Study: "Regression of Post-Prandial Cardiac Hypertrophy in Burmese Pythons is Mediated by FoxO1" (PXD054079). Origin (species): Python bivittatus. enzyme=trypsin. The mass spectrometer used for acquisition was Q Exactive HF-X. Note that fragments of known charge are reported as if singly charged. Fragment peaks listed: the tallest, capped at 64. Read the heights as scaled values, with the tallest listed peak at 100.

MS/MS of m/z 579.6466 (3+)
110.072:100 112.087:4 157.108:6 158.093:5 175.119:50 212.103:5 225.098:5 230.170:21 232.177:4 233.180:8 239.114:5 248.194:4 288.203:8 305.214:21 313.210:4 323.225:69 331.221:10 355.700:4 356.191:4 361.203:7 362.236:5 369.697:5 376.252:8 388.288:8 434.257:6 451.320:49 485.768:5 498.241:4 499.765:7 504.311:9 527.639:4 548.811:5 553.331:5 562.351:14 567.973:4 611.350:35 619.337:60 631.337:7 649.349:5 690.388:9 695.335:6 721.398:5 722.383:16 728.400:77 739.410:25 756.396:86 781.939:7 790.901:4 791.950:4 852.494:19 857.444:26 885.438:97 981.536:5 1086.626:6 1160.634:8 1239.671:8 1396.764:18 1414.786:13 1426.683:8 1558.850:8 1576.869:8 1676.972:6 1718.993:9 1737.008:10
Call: [TMTpro]-AQDHEIQC[Carbamidomethyl]K[TMTpro] [very high]
Mods: a TMTpro tag on the N-terminus, carbamidomethylation on C8 and a TMTpro tag on K9
Formula: C61[13C]14H123N17[15N]4O23S
Precursor error: +0.4 ppm
Intensity explained: 60%
Bonds covered: 8 of 8
Protein's organism: Python bivittatus
Observed mass: 1735.918 Da
Order not shown by the fragments: none
Peaks accounted for: y1 at 451.320 | y2 at 611.350 | y3 at 739.410 | y4 at 852.494 | y5 at 981.536 | b1 at 376.252 | b2 at 504.311 | b3 at 619.337 | b4 at 756.396 | b5 at 885.438 | b6++ at 499.765 | y3-H2O at 721.398 | y3-NH3 at 722.383 | b4-H2O++ at 369.697 | a4 at 728.400 | a5 at 857.444 | Imm-H at 110.072 | whole tag at 305.214